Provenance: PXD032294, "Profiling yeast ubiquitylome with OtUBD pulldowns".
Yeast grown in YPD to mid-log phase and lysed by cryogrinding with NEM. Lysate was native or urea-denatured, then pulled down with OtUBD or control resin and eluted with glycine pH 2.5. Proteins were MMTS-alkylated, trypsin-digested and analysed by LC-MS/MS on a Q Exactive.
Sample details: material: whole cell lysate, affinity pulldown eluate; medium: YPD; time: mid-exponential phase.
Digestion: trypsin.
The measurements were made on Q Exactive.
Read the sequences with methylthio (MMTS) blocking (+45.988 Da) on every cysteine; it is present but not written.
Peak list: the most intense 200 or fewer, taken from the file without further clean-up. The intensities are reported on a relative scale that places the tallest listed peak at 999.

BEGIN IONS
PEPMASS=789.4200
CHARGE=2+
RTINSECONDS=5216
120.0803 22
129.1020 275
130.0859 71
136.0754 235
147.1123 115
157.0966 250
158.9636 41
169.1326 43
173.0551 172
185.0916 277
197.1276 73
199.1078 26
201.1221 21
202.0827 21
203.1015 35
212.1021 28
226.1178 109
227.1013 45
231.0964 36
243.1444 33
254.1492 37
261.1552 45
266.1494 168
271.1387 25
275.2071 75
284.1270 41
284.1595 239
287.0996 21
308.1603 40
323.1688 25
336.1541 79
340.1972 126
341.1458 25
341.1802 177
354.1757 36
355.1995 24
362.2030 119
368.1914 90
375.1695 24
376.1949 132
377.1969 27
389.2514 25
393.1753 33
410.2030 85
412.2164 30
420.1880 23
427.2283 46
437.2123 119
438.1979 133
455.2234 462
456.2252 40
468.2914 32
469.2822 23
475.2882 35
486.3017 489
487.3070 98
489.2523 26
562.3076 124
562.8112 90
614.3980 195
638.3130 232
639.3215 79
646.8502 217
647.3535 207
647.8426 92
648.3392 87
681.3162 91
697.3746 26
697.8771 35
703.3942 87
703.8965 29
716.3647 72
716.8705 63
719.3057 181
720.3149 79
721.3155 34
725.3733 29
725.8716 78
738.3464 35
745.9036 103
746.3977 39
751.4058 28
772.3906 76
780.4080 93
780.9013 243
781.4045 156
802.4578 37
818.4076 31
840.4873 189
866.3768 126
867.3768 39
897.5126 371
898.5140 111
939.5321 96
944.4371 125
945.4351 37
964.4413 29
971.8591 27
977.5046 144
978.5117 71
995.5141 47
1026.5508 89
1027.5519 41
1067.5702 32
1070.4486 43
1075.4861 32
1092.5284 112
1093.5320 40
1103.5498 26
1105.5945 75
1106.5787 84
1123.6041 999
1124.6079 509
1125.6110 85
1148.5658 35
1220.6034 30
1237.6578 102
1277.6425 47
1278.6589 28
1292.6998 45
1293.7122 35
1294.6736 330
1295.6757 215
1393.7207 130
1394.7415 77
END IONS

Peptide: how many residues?
The peptide has 15 residues.

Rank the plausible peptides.
SPVGNPEGPEKPNKK
Chance of being right: 99%

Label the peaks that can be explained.
1123.6041: y10 | 1124.6079: y10 isotope | 486.3017: y4 | 455.2234: b5 | 897.5126: y8 | 1294.6736: y12 | 185.0916: b2 | 129.1020: y1-H2O | 157.0966: a2 | 780.9013: p-NH3++ | 284.1595: b3 | 638.3130: int(PEGPEK) | 1295.6757: y12 isotope | 614.3980: y5 | 840.4873: y7 | 341.1802: b4 | 266.1494: b3-H2O | 781.4045: p-NH3++ isotope | 438.1979: b5-NH3 | 1393.7207: y13 | 340.1972: int(KPN) | 562.3076: y10++ | 437.2123: b5-H2O | 147.1123: y1 | 1092.5284: b11 | 898.5140: y8 isotope | 745.9036: y14++ | 1237.6578: y11 | 487.3070: y4 isotope | 780.4080: p-H2O++ | 647.8426: y12++ | 681.3162: b7 | 562.8112: y10++ isotope | 368.1914: int(PVGN) | 1026.5508: y9 | 648.3392: y12++ isotope | 1125.6110: y10 2nd isotope | 1106.5787: y10-NH3 | 639.3215: int(PEGPEK) isotope | 275.2071: y2 | 1105.5945: y10-H2O | 197.1276: int(PV) | 716.3647: b14++ | 130.0859: y1-NH3 | 716.8705: b14++ isotope | 1277.6425: y12-NH3 | 427.2283: a5 | 227.1013: int(PE) | 169.1326: int(PV-CO) | 1027.5519: y9 isotope | 456.2252: b5 isotope | 1093.5320: b11 isotope | 254.1492: int(PVG) | 697.8771: y13++ isotope | 738.3464: b8 | 243.1444: int(NK) | 468.2914: y4-H2O | 412.2164: int(GPEK) | 964.4413: b10 | 212.1021: int(NP) | 697.3746: y13++ | 199.1078: int(PE-CO) | 341.1458: int(NPE) | 389.2514: y3 | 323.1688: b4-H2O | 271.1387: int(VGN) | 355.1995: int(PEK) | 469.2822: y4-NH3